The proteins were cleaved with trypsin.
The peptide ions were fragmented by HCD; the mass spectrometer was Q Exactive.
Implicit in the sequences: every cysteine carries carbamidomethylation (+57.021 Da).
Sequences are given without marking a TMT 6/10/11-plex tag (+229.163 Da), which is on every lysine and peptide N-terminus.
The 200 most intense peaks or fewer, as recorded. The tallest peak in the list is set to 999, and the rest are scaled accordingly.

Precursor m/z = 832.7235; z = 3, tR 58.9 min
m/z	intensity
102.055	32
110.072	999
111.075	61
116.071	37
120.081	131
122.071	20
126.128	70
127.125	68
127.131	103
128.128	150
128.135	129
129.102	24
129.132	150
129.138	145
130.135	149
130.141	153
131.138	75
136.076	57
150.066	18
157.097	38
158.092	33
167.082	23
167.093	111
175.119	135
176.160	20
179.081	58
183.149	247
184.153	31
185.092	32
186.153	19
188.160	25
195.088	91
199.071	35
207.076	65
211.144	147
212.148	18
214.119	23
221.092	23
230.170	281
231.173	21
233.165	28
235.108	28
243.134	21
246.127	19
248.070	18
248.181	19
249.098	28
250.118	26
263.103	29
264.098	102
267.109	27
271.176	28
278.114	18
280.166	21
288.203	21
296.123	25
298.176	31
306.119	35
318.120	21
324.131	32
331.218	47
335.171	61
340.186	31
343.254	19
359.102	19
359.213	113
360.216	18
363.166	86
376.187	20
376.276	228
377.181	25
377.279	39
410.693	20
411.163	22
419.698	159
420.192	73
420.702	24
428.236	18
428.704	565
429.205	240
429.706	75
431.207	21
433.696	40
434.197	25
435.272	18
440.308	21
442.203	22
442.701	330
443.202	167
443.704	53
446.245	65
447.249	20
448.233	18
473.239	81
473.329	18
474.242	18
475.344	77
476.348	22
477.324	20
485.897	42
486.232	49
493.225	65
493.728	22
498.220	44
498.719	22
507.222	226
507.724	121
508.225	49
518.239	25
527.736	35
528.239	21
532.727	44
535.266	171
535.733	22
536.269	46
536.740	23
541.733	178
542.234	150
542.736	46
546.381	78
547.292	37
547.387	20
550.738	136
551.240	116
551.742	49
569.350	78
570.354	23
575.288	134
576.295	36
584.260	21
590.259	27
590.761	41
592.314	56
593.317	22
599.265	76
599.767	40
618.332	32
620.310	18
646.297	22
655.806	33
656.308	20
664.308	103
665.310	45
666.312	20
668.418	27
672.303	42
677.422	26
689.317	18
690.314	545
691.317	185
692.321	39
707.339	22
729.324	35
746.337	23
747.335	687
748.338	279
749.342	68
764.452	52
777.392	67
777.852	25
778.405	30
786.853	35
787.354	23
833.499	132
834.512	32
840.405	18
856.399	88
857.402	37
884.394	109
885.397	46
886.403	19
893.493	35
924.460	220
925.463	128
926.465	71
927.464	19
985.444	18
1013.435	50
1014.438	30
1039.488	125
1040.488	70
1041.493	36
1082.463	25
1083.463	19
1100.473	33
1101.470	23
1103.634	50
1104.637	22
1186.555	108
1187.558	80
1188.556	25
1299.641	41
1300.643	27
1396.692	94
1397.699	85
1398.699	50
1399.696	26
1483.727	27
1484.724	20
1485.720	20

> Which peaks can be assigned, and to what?
102.06 [E immonium], 110.07 [H immonium], 111.08 [H immonium iso1], 120.08 [F immonium], 126.13 [reporter ion], 127.13 [reporter ion], 127.13 [reporter ion], 128.13 [reporter ion], 128.14 [reporter ion], 129.13 [reporter ion], 129.14 [reporter ion], 130.14 [reporter ion], 130.14 [reporter ion], 131.14 [reporter ion], 157.10 [internal-SP-CO], 158.09 [y1-NH3], 167.08 [internal-SP-H2O], 167.09 [internal-GH-CO], 175.12 [y1], 183.15 [internal-PL-CO], 184.15 [internal-PL-CO iso1], 185.09 [internal-SP], 195.09 [internal-GH], 211.14 [internal-PL], 212.15 [internal-PL iso1], 230.17 [intact tag], 231.17 [intact tag iso1], 235.11 [internal-FD-CO], 243.13 [internal-IE], 248.07 [internal-SC], 249.10 [internal-HE-H2O], 263.10 [internal-FD], 267.11 [internal-HE], 271.18 [y2-NH3], 280.17 [internal-SPL-H2O], 288.20 [y2], 298.18 [internal-SPL], 306.12 [internal-GHE-H2O], 324.13 [internal-GHE], 331.22 [a1], 359.21 [b1], 360.22 [b1 iso1], 376.19 [internal-LFD], 411.16 [internal-GHES], 428.24 [b2-H2O], 431.21 [y3-NH3], 433.70 [b6-H2O++], 434.20 [b6-H2O++ iso1], 442.70 [b6++], 443.20 [b6++ iso1], 443.70 [b6++ iso2], 446.25 [b2], 447.25 [b2 iso1], 448.23 [y3], 473.24 [internal-PLFD], 474.24 [internal-PLFD iso1], 498.22 [b7-H2O++], 498.72 [b7-H2O++ iso1], 507.22 [b7++], 507.72 [b7++ iso1], 508.23 [b7++ iso2], 518.24 [y4-NH3], 535.27 [y4], 536.27 [y4 iso1], 541.73 [b8-H2O++], 542.23 [b8-H2O++ iso1], 542.74 [b8-H2O++ iso2], 547.29 [a3], 550.74 [b8++], 551.24 [b8++ iso1], 551.74 [b8++ iso2], 575.29 [b3], 576.30 [b3 iso1], 590.26 [b9-H2O++], 599.27 [b9++], 599.77 [b9++ iso1], 620.31 [internal-PLFDF], 646.30 [y5-H2O], 655.81 [b10++], 656.31 [b10++ iso1], 664.31 [y5], 665.31 [y5 iso1], 666.31 [y5 iso2], 672.30 [b4-H2O], 690.31 [b4], 691.32 [b4 iso1], 692.32 [b4 iso2], 729.32 [b5-H2O], 747.34 [b5], 748.34 [b5 iso1], 749.34 [b5 iso2], 777.39 [y6], 777.85 [b12-H2O++], 786.85 [b12++], 787.35 [b12++ iso1], 856.40 [a6], 857.40 [a6 iso1], 884.39 [b6], 885.40 [b6 iso1], 886.40 [b6 iso2], 924.46 [y7], 925.46 [y7 iso1], 926.47 [y7 iso2], 927.46 [y7 iso3], 985.44 [a7], 1013.44 [b7], 1014.44 [b7 iso1], 1039.49 [y8], 1040.49 [y8 iso1], 1041.49 [y8 iso2], 1082.46 [b8-H2O], 1083.46 [b8-H2O iso1], 1100.47 [b8], 1101.47 [b8 iso1], 1186.56 [y9], 1187.56 [y9 iso1], 1188.56 [y9 iso2], 1299.64 [y10], 1300.64 [y10 iso1], 1396.69 [y11], 1397.70 [y11 iso1], 1398.70 [y11 iso2], 1399.70 [y11 iso3], 1483.73 [y12], 1484.72 [y12 iso1], 1485.72 [y12 iso2]

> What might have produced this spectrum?
ESEDGHESPLFDFIESCLR
Estimated confidence: 99%

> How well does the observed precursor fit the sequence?
Referenced to the computed m/z of 832.7232, the error is +0.4 ppm.

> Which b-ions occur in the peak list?
b1, b2, b3, b4, b5, b6, b7, b8, b9, b10 and b12.

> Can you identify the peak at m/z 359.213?
For m/z 359.213, the assignment is b1: the first residue (E), charge 1+.